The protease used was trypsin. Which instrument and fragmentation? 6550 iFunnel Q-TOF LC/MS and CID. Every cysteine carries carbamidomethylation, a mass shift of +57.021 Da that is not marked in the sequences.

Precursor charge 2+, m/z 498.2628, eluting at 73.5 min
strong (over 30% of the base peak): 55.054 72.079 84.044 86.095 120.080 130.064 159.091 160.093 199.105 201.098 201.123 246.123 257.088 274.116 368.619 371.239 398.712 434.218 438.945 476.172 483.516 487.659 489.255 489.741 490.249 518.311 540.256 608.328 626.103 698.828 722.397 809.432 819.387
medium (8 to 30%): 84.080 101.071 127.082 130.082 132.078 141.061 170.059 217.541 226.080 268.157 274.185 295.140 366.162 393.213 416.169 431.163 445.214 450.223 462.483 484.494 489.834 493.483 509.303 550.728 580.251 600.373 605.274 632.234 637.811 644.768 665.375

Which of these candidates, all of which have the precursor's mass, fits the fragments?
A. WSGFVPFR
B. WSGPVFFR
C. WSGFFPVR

Best fit: C

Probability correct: 90%
Marked peaks: imm(V) = 72.079 | imm(F) = 120.080 | imm(W) = 159.091 | a(2) = 246.123 | b(2) = 274.116 | y(2) = 274.185 | y(3) = 371.239 | parent-H2O^2 = 489.255 | parent-NH3^2 = 489.741 | y(4) = 518.311 | y(5) = 665.375 | y(6) = 722.397 | y(7) = 809.432